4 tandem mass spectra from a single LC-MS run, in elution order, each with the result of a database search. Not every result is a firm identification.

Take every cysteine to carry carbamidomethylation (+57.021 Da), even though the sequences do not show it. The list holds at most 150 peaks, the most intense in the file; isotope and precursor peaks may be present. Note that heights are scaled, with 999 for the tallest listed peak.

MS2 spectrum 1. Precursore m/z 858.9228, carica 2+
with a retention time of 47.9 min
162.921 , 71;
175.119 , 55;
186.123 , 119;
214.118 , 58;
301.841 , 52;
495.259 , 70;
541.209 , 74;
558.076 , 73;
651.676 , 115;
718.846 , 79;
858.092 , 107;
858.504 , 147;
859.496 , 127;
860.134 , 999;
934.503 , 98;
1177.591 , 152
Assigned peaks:
175.119 y1+
934.503 y9+
1177.591 y11+
214.118 b2+
186.123 a2+
Top hit: NVYYNEASGGKYVPR
Estimated probability: 0.75

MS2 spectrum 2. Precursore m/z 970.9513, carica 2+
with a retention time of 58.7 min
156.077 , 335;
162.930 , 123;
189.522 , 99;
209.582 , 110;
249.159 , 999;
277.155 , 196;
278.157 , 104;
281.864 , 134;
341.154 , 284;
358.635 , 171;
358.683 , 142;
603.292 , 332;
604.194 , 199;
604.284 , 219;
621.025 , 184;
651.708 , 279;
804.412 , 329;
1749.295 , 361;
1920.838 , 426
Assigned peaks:
156.077 y1+
341.154 y3+
603.292 y5+
277.155 b2+
249.159 a2+
Top hit: YISSGTDGSAAQSLYVANH
Estimated probability: 0.60

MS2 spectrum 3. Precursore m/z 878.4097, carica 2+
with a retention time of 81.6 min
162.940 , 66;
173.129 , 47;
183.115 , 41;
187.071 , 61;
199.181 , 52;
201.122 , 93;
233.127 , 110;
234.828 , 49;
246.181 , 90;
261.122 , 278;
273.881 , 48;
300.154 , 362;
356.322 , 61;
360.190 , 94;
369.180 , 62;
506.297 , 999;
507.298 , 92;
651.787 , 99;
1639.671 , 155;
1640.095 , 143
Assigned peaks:
246.181 y2+
506.297 y4+
187.071 b2+
300.154 b3+
173.129 int(IS-CO)
183.115 int(IS-H2O)
201.122 int(IS)
233.127 int(PY-CO)
261.122 int(PY)
360.190 int(PYV)
507.298 y4+ M+1
Top hit: ADLISMDSGGTSDPYVK
Estimated probability: 0.45
Alternative assignments: ADLLSMDSGGTSDPYVK (0.45)
Mass alone cannot separate the I and L versions.

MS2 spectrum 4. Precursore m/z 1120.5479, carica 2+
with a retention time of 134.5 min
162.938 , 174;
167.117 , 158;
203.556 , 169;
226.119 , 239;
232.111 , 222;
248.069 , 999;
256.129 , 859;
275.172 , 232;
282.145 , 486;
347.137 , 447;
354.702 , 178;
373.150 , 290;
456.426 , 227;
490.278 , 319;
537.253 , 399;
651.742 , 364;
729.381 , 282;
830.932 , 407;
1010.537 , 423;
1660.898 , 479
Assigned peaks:
275.172 y3+
537.253 y5+
248.069 b2+
347.137 b3+
282.145 int(PPS)
Top hit: SCVYAPPSPQYLQVIMMGAK
Estimated probability: 0.60

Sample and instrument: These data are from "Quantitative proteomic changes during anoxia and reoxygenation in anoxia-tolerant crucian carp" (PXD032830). Recorded for this sample: organism: Carassius carassius. The sample was digested using trypsin. The mass spectrometer was Q Exactive.